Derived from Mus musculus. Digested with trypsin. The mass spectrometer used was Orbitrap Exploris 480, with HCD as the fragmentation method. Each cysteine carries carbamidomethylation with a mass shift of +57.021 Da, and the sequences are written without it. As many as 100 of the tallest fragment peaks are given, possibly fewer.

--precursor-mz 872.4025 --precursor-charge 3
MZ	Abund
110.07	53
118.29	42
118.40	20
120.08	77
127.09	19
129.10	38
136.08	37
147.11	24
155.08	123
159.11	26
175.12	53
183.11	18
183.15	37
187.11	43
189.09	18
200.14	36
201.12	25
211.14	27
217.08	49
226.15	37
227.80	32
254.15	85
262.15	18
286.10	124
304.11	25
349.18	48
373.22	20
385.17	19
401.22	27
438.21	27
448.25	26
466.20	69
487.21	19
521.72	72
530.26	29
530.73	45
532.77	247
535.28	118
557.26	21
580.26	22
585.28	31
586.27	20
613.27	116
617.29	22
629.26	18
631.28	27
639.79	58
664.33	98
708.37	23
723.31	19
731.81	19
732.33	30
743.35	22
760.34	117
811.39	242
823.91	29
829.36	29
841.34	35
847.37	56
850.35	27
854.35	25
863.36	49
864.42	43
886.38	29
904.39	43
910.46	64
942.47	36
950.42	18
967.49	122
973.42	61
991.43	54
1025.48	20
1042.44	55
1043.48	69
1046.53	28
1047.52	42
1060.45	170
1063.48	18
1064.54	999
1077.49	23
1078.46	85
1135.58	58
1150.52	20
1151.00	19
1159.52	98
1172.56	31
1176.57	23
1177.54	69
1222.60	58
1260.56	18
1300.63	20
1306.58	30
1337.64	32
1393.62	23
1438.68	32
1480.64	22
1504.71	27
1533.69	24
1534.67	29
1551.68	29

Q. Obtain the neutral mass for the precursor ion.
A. M = (m/z − 1.00728) × 3 = 2614.186 Da.

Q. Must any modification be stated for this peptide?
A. No, none to report.

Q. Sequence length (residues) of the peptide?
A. 25 residues in total.

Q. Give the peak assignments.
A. [(175.12, "y1 +R"), (262.15, "y2 +S"), (349.18, "y3 +S"), (448.25, "y4 +V"), (535.28, "y5 +S"), (664.33, "y6 +E"), (811.39, "y7 +F"), (910.46, "y8 +V"), (967.49, "y9 +G"), (1064.54, "y10 +P"), (532.77, "y10²⁺"), (1135.58, "y11 +A"), (1222.60, "y12 +S"), (1337.64, "y13 +D"), (1438.68, "y14 +T"), (466.20, "b4"), (613.27, "b5 +F"), (760.34, "b6 +F"), (847.37, "b7 +S"), (904.39, "b8 +G"), (991.43, "b9 +S"), (1078.46, "b10 +S"), (1177.54, "b11 +V"), (639.79, "b12²⁺ +T"), (1480.64, "b14 +DS"), (1551.68, "b15 +A"), (1046.53, "y10-H2O"), (1047.52, "y10-NH3"), (829.36, "b7-H2O"), (886.38, "b8-H2O"), (973.42, "b9-H2O"), (487.21, "b9-H2O²⁺"), (1060.45, "b10-H2O"), (530.73, "b10-H2O²⁺"), (1159.52, "b11-H2O"), (580.26, "b11-H2O²⁺"), (1260.56, "b12-H2O"), (631.28, "b12-NH3²⁺"), (731.81, "b14-H2O²⁺"), (187.11, "a2"), (438.21, "a4"), (585.28, "a5"), (127.09, "int PG-CO"), (155.08, "int PG"), (183.11, "int VT-H2O"), (189.09, "int TD-CO"), (201.12, "int VT"), (217.08, "int TD"), (254.15, "int PGV"), (286.10, "int TDS-H2O"), (304.11, "int TDS"), (401.22, "int PGVF"), (530.26, "int PGVFE"), (110.07, "imm(H)"), (120.08, "imm(F)")]

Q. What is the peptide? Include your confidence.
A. DVNHFFSGSSVTDSAPGVFESVSSR
Confidence: 0.99
Other possibilities: none found

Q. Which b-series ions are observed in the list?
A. b4, b5, b6, b7, b8, b9, b10, b11, b12, b14 and b15.

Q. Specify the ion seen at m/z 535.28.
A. The signal at m/z 535.28 corresponds to y5, namely the last 5 residues (SVSSR), charge 1+.